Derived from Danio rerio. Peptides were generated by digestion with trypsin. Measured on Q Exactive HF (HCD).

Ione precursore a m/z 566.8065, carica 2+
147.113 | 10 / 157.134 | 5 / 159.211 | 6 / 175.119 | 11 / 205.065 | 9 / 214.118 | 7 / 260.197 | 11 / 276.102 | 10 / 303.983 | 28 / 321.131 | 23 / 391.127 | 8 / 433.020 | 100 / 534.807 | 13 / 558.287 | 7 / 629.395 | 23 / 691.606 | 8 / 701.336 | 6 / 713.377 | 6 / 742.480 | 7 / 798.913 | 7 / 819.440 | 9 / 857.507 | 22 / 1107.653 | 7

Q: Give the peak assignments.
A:
ion	m/z
y1 +K	147.113
y2 +L	260.197
y6	629.395
y7 +I	742.480
y8 +D	857.507
b2 +M(ox)G	205.065
b3 +A	276.102
b4 +D	391.127
precursor-CH4SO 2+	534.807
precursor-NH3 2+	558.287

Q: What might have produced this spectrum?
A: M(ox)GADIANLALK
Reliability: high, 99%
Lower-ranked matches: none

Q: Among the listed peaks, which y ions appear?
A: y1, y2, y6, y7 and y8.

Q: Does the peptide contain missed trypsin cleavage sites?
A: None.

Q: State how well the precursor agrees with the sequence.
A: Referenced to the computed m/z of 566.8052, the error is +2.3 ppm.